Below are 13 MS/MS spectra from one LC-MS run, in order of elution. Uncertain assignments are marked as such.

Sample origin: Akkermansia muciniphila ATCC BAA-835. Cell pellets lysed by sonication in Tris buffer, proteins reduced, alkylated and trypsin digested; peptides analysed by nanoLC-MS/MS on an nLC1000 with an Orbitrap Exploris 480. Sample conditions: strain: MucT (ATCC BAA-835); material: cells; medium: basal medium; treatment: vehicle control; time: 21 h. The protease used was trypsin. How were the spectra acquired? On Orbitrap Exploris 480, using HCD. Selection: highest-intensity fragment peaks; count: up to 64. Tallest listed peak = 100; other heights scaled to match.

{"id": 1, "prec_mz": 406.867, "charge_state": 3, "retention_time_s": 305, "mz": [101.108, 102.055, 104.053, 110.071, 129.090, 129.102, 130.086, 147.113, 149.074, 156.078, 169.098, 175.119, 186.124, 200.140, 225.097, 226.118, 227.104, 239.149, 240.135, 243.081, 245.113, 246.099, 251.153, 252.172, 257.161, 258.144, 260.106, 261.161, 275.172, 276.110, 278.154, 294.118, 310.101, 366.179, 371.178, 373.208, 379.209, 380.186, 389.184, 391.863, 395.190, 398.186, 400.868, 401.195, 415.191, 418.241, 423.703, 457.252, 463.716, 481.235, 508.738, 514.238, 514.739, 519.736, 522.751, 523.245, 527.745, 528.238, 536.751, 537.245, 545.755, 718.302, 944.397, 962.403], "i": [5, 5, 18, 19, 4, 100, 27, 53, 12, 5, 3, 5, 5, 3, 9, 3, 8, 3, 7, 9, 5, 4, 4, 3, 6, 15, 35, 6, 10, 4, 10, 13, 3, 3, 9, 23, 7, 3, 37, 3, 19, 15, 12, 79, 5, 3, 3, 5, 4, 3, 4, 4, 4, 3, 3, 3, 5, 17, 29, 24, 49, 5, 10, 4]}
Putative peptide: unknown

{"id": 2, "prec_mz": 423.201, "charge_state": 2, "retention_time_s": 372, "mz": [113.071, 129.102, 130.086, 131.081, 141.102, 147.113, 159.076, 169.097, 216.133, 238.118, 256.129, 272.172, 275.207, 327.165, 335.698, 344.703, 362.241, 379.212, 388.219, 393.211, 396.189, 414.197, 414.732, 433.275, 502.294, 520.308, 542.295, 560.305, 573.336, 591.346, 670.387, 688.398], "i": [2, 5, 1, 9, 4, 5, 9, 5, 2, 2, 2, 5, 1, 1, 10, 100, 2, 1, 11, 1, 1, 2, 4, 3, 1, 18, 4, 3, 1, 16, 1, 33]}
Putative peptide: unassigned
A peptide near this m/z would explain some peaks: ASPASASKK, charge 2, m/z 423.74; its peaks: y1 147.113 | b2 159.076 | b3 256.129 | y2 275.207 | b4 327.165 | y3 362.241 | b5 414.197 | y4 433.275 | y5 520.308 | y6 591.346 | y7 688.398

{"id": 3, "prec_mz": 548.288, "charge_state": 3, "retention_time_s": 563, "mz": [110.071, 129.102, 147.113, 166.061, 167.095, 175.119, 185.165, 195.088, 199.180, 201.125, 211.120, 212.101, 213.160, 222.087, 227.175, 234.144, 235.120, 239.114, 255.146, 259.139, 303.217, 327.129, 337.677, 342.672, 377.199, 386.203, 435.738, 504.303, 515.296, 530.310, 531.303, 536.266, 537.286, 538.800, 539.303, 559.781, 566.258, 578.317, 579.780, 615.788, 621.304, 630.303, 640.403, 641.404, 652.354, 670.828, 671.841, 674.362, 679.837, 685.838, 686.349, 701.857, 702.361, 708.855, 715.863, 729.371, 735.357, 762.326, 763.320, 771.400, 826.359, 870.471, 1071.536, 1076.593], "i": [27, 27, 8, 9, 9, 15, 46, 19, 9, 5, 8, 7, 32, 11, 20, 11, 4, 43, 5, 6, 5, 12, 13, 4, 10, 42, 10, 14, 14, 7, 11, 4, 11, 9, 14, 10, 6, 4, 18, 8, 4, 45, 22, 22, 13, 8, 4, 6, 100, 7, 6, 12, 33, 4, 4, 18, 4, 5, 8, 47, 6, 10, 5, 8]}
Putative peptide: unknown

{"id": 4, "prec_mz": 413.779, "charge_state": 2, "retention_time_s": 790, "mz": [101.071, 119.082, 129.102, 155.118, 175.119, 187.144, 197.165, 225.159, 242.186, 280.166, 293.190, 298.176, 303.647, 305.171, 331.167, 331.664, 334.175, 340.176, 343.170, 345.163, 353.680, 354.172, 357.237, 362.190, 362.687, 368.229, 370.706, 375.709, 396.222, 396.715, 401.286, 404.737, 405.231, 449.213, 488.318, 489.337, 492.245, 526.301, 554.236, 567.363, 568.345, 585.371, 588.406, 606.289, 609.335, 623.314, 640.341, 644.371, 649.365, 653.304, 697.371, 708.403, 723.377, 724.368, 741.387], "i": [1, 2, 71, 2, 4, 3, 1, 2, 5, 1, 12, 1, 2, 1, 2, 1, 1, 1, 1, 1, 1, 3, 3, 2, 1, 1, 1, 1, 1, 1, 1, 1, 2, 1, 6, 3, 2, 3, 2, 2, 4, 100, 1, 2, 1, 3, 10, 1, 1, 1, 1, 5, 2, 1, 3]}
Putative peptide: LKPSILR
Confidence: fairly high
Not ruled out: none found
Matched peaks: y5 585.371 | y5(2+) 293.190 | y4 488.318 | b2 242.186 | y1 175.119 | y5-NH3 568.345 | y6(2+) 357.237 | y5-H2O 567.363 | b2-NH3 225.159 | PSI internal 298.176 | y3 401.286 | PSI-H2O internal 280.166

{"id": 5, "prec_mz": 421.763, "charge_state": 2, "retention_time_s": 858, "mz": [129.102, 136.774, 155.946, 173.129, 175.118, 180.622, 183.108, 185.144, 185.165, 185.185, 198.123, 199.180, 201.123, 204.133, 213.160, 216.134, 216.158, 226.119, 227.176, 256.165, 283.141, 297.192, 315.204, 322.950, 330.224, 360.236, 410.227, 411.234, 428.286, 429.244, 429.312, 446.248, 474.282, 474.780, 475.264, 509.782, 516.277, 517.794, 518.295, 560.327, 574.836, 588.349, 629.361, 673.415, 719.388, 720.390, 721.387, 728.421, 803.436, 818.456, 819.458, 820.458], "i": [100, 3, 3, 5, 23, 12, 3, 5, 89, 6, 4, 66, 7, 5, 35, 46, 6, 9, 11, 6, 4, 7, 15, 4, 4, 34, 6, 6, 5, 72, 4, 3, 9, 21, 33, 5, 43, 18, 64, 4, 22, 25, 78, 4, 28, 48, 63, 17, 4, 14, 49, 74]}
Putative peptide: unassigned
A peptide near this m/z would explain some peaks: LISKVMLDGKR, charge 3, m/z 420.59; its peaks: y1 175.118 | b2 227.176 | y3 360.236 | y4 475.264 | y5 588.349 | y6 719.388 | y7 818.456

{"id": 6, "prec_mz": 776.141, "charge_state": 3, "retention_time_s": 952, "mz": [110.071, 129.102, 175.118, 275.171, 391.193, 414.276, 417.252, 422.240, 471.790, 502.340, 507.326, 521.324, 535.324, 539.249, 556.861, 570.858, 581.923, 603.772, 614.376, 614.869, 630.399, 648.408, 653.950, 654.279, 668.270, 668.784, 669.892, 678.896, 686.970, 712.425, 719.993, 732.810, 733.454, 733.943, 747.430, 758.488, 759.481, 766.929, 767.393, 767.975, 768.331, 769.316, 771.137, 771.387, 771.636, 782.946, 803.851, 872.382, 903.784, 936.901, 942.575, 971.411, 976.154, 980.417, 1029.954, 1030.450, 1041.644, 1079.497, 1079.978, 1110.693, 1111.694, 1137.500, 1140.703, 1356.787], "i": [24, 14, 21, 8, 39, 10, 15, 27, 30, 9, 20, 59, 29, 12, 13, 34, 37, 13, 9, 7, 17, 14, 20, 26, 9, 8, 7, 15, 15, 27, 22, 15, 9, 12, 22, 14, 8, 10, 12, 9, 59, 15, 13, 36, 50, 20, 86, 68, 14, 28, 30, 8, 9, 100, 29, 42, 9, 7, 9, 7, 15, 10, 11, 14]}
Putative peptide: unidentified

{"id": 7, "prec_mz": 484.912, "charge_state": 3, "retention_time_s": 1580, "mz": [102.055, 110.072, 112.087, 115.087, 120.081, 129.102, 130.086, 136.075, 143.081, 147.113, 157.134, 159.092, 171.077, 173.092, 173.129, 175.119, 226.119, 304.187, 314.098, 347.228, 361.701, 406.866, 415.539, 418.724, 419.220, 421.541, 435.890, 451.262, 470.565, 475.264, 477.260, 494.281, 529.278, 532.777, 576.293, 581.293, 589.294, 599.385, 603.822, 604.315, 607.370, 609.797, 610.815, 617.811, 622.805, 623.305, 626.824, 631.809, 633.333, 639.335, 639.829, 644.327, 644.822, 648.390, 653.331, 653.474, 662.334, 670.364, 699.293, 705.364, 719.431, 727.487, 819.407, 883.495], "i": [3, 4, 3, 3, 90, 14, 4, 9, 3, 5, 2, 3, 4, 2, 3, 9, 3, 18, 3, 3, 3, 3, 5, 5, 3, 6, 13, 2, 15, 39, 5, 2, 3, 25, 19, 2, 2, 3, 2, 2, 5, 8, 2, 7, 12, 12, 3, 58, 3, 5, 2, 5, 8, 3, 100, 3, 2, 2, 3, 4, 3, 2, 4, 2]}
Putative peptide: no reliable match

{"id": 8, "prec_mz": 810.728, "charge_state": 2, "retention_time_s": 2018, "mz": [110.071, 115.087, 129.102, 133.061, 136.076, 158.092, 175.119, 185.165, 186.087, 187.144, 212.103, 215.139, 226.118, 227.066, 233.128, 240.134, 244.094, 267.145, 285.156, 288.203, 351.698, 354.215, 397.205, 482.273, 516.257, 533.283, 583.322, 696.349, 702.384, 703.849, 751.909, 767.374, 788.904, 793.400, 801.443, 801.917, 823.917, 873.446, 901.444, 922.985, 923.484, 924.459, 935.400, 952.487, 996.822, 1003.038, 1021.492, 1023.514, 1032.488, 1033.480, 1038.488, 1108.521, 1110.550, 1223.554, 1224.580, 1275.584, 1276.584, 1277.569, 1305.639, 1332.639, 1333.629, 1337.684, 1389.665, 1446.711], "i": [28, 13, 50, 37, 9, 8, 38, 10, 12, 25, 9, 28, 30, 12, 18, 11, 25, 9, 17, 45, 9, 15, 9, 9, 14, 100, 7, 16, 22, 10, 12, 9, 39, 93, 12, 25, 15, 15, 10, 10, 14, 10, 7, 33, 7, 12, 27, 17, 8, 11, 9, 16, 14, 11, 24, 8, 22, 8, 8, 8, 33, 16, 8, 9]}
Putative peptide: no confident match

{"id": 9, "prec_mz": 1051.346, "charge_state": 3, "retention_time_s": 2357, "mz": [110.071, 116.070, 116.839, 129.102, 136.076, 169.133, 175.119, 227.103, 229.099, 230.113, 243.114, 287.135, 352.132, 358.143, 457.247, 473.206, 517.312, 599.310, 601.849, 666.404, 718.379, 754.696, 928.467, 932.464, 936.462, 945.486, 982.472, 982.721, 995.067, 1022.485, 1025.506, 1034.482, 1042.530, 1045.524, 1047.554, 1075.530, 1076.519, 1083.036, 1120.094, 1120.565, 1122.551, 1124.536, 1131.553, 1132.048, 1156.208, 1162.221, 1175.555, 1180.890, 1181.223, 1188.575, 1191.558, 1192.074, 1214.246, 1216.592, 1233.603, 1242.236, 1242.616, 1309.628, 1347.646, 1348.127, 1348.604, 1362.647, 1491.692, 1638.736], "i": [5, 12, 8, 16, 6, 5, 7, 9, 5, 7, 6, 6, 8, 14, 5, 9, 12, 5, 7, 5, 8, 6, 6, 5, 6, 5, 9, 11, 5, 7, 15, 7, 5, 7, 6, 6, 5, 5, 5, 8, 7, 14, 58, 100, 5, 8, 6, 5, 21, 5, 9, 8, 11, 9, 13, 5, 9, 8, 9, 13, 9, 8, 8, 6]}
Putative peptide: none found
A peptide near this m/z would explain some peaks: MGYLFEEGTFSEIGMHVR, charge 2, m/z 1051.99; its peaks: y1 175.119 | b3 352.132 | y5 599.310 | y8 928.467 | y9 1075.530 | y11 1233.603 | y12 1362.647 | y13 1491.692

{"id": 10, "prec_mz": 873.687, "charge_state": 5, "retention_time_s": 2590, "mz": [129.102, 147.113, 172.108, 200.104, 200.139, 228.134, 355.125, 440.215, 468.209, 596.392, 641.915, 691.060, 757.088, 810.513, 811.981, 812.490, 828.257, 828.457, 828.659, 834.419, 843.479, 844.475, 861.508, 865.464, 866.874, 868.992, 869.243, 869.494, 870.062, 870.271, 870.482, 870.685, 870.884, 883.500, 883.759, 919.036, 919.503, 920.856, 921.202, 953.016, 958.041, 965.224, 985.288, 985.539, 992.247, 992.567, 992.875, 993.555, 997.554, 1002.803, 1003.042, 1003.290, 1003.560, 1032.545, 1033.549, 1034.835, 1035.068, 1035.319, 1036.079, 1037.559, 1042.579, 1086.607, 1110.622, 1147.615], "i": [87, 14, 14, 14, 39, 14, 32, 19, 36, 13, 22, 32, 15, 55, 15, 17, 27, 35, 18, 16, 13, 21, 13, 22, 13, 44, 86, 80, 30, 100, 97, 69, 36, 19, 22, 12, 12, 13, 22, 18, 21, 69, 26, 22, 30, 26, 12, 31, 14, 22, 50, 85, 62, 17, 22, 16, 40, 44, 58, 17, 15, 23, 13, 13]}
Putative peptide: no reliable match

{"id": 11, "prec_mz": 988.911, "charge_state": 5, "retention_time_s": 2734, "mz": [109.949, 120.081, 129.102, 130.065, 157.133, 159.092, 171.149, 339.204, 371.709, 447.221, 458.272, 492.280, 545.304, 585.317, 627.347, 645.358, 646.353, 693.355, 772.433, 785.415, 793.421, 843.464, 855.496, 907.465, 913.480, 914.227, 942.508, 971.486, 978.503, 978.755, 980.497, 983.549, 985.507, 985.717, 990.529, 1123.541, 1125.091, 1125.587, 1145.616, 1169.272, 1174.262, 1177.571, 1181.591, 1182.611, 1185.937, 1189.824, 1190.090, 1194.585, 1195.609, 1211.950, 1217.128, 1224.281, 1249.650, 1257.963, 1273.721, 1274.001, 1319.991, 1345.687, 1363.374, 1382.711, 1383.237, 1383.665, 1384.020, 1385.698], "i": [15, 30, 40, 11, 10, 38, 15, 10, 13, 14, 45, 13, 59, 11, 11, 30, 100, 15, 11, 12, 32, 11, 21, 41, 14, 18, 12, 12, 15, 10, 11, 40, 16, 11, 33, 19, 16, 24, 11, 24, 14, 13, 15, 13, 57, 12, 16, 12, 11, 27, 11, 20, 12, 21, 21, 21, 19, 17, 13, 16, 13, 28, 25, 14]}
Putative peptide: RTKCGQKPEKNLHWLFWEPMLVPRPVLERPFQSHFNVHCR
Confidence: low
Not ruled out: none found
Matched peaks: immonium W 159.092 | immonium F 120.081 | y29(3+) 1224.281 | parent-NH3(5+) 985.507 | b19(2+) 1190.090 | b19-NH3(2+) 1181.591 | y23-H2O(2+) 1385.698 | b7-NH3 785.415

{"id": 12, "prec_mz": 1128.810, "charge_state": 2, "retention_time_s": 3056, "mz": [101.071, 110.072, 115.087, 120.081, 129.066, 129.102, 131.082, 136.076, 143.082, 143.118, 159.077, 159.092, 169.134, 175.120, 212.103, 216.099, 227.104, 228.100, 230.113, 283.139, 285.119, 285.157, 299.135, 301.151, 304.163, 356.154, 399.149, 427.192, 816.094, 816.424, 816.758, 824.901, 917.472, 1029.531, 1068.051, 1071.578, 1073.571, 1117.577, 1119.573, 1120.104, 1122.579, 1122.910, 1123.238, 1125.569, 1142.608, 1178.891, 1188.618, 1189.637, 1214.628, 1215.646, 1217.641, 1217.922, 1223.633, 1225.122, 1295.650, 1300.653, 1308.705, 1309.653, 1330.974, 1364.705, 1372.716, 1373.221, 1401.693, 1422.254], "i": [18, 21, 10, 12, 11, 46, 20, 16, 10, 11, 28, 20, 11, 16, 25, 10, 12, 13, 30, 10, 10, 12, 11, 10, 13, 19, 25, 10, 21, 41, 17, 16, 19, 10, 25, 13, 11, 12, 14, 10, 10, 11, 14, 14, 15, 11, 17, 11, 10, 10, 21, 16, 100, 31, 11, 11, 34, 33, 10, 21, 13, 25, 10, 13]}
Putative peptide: no reliable match

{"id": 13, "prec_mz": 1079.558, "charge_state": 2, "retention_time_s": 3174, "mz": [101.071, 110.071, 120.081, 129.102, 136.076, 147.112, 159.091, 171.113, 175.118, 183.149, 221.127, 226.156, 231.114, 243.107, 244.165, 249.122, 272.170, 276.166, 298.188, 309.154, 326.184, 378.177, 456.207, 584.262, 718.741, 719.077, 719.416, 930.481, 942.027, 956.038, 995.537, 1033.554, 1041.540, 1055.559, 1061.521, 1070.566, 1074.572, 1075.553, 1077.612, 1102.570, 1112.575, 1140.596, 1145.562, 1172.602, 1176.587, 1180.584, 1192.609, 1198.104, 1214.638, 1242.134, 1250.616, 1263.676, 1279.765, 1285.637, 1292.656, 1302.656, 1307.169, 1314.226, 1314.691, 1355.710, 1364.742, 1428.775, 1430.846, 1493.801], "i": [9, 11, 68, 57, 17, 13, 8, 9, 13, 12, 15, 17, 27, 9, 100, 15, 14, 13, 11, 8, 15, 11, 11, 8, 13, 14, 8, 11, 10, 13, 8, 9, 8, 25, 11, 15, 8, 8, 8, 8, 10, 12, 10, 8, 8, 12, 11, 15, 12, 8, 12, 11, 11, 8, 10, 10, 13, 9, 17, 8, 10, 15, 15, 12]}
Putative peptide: no peptide assigned